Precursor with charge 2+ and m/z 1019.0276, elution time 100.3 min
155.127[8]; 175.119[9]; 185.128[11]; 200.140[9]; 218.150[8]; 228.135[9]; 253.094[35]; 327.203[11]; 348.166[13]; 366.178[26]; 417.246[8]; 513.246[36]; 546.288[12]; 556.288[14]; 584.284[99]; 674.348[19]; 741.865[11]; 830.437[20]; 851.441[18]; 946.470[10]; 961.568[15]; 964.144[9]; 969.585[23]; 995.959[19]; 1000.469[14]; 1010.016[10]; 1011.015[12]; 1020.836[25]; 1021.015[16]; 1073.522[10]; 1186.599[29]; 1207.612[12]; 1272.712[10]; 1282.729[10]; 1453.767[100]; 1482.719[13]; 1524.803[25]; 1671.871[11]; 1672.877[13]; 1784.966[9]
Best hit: HDLFAPAVIQDGVGAEAQAK (99%)
Explained intensity: 71%
Protein's organism: Drosophila melanogaster
Order not fixed by the main ion series: H1-D2, P6-V8, Q10-D11, G12-V13, G14-A15, A17-Q18, A19-K20
Marked peaks: 1453.77 y15, 584.28 b5, 513.25 b4, 253.09 b2, 1186.60 y12, 366.18 b3, 1524.80 y16, 830.44 y9, 674.35 y7, 851.44 b8, 556.29 a5, 348.17 b3-H2O, 1672.88 y17 13C, 1207.61 b11, 546.29 y5, 1671.87 y17, 1073.52 y11, 1010.02 prec-H2O++, 200.14 y2-H2O, 1784.97 y18, 228.14 int(VGA), 417.25 y4, 218.15 y2

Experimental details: Material from Drosophila melanogaster was analysed. Proteolysis was carried out with trypsin. Mass spectrometer Q Exactive Plus, fragmentation HCD.